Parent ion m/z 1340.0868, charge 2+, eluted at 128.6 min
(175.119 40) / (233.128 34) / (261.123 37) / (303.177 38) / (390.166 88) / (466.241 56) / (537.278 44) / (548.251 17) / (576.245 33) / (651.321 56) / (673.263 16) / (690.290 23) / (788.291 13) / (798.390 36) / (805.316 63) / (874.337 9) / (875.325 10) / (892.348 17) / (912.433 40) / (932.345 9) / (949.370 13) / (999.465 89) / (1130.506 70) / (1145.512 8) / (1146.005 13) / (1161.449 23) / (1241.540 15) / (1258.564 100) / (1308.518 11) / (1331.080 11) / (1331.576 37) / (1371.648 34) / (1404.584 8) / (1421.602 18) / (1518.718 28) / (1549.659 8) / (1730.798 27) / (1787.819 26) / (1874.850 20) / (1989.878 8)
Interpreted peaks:
y1 +R 175.12
y2 +Q 303.18
y3 +Y 466.24
y4 +A 537.28
y5 +N 651.32
y6 +F 798.39
y7 +N 912.43
y8 +S 999.47
y9 +M 1130.51
y10 +Q 1258.56
y11 +I 1371.65
y12 +F 1518.72
y14 +PD 1730.80
y15 +G 1787.82
y16 +S 1874.85
y17 +D 1989.88
y19++ +WN 1145.51
b2 +PY 261.12
b3 +E 390.17
b4 +W 576.25
b5 +N 690.29
b6 +D 805.32
b7 +S 892.35
b8 +G 949.37
b10 +PD 1161.45
b11 +F 1308.52
b12 +I 1421.60
b13 +Q 1549.66
y10-NH3 1241.54
b5-NH3 673.26
b6-NH3 788.29
b7-H2O 874.34
b7-NH3 875.33
b8-NH3 932.35
b12-NH3 1404.58
a2 233.13
a4 548.25
precursor-H2O++ 1331.08
precursor-NH3++ 1331.58
y19++ isotope 1146.01
Hits: {"PYEWNDSGPDFIQMSNFNAYQR": "very high"}
Modified residues: none
Monoisotopic mass: 2678.1496 Da
Intensity explained: 100%
Protein match: RB-associated KRAB zinc finger protein (RBAK, Q9NYW8)
Protein positions: 232-253
Protein's organism: Homo sapiens

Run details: Organism(s): Homo sapiens. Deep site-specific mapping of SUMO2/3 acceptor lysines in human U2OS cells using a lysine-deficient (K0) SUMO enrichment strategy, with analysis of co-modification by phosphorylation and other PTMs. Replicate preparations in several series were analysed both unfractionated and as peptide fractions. Sample details: strain: U2OS; material: cells; method: Q Exactive HF. Proteins were proteolysed with trypsin. The technique used to fragment the peptides was HCD.